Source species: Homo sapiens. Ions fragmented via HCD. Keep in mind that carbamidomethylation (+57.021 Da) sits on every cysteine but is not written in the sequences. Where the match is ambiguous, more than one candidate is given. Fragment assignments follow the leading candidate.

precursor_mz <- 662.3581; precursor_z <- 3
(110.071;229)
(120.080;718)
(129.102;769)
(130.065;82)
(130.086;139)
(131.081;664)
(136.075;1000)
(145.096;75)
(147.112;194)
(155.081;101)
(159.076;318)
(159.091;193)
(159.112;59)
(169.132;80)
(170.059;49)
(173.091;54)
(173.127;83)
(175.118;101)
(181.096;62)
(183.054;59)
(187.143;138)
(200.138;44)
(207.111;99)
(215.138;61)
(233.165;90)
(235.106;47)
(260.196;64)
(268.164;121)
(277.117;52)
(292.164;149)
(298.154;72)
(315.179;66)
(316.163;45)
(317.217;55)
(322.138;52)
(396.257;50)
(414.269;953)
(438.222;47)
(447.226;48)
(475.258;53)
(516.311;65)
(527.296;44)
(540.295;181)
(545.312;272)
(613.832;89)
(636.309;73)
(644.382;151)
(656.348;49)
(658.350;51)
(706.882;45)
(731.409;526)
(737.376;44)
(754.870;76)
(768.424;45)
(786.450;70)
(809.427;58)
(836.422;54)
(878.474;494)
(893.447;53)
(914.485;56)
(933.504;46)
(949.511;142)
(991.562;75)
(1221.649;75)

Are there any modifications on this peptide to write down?
None to report.

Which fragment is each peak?
y1 +K = 147.112; y2 +L = 260.196; y3 +G = 317.217; y3 2+ = 159.112; y4 +P = 414.269; y5 +M = 545.312; y6 +V = 644.382; y7 +S = 731.409; y8 +F = 878.474; y9 +L = 991.562; y11 +ET = 1221.649; y16 2+ = 949.511; b2 +SA = 159.076; b3 +Y = 322.138; b5 +KW = 636.309; b7 +KE = 893.447; b7 2+ = 447.226; y1-H2O = 129.102; y1-NH3 = 130.086; y4-H2O = 396.257; b7-H2O 2+ = 438.222; a2 = 131.081; precursor-H2O 3+ = 656.348; internal-PG = 155.081; internal-TL-CO = 187.143; internal-AY-CO = 207.111; internal-TL = 215.138; internal-AY = 235.106; internal-PGL = 268.164; internal-YK = 292.164; internal-KW = 315.179; Imm-F = 120.080; Imm-Y = 136.075; Imm-W = 159.091

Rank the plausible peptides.
#1 SAYKWKETLFSVMPGLK (confidence 99%)

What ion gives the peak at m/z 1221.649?
You are looking at y11 at m/z 1221.649, which corresponds to the last 11 residues (ETLFSVMPGLK), charge 1+.

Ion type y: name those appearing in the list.
y1, y2, y3, y4, y5, y6, y7, y8, y9, y11 and y16.

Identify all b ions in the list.
b2, b3, b5 and b7.

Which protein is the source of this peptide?
Inter-alpha-trypsin inhibitor heavy chain H4 (ITIH4, Q14624), residues 810 to 826.